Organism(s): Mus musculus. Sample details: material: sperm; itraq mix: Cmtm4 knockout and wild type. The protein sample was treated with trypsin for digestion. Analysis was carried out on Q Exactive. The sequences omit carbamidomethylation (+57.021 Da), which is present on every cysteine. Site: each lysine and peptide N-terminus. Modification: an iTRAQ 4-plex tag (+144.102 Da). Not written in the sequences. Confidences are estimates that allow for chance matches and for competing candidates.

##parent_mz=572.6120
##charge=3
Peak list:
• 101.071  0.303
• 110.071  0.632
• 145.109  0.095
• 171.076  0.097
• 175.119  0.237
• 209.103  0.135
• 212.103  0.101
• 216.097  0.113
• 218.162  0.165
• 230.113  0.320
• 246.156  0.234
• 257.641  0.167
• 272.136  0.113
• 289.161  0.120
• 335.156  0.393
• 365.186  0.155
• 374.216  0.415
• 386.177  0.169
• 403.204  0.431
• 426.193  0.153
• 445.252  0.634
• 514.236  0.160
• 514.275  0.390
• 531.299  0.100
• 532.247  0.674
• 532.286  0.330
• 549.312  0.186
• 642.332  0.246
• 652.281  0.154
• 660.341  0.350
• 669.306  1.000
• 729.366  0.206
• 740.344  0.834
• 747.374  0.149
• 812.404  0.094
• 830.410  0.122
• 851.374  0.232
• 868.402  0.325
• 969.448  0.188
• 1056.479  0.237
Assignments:
ion	m/z
Imm-Q	101.071
Imm-H	110.071
tag ion	145.109
y1	175.119
int AH	209.103
int TQ-H2O	212.103
int SQ	216.097
a1	218.162
int TQ	230.113
b1	246.156
y2-NH3	272.136
y2	289.161
y5²⁺	335.156
b2	374.216
y3-NH3	386.177
y3	403.204
y7-NH3²⁺	426.193
b3	445.252
y4-H2O	514.236
b4-H2O	514.275
y4	532.247
b4	532.286
b5-H2O	642.332
y5-NH3	652.281
b5	660.341
y5	669.306
b6-H2O	729.366
y6	740.344
b6	747.374
b7-H2O	830.410
y7-NH3	851.374
y7	868.402
y8	969.448
y9	1056.479
Peptide: TQASQSTQAHENNR
ID confidence: near certain
Could also be: none
Mods: only the fixed ones | Theoretical neutral mass: 1714.8105 Da | Precursor error: +2.2 ppm | Explained intensity: 93% | Backbone bonds with an ion: 13 of 13 | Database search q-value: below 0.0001 | Protein's organism: Mus musculus | Measured neutral mass: 1714.814 Da | Residues the ladder does not order: none